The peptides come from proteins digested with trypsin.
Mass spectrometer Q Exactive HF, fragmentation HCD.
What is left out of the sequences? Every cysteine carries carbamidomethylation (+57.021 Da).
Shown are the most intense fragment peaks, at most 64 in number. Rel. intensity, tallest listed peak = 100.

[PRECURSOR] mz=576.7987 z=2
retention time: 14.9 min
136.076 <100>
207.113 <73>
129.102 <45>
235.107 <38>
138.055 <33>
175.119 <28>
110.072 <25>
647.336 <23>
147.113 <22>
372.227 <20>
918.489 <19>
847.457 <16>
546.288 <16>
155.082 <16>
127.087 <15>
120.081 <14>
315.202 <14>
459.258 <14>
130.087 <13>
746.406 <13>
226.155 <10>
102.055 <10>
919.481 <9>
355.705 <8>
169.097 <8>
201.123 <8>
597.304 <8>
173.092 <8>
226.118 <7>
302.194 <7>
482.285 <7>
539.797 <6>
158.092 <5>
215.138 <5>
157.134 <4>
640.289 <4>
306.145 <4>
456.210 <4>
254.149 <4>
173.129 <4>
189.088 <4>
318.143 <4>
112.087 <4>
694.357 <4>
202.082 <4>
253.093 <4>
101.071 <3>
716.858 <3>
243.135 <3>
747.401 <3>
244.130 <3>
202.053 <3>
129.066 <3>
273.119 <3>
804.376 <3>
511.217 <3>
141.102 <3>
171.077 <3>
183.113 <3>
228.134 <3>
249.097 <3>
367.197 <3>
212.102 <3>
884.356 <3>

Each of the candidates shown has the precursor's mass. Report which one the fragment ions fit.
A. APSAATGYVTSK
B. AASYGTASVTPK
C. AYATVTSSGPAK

C fits best. Matched b and y ions per candidate: 2 for A, 1 for B and 11 for C.

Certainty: firm
Marked peaks:
127.09,internal GP-CO
129.10,y1-H2O
130.09,y1-NH3
136.08,imm. Y
141.10,internal PA-CO
147.11,y1
155.08,internal GP
169.10,internal PA
171.08,internal TS-H2O
173.09,internal AT
189.09,internal TS
201.12,y2-NH3
207.11,a2
226.12,internal GPA
235.11,b2
306.15,b3
315.20,y3
372.23,y4
459.26,y5
546.29,y6
647.34,y7
746.41,y8
847.46,y9
918.49,y10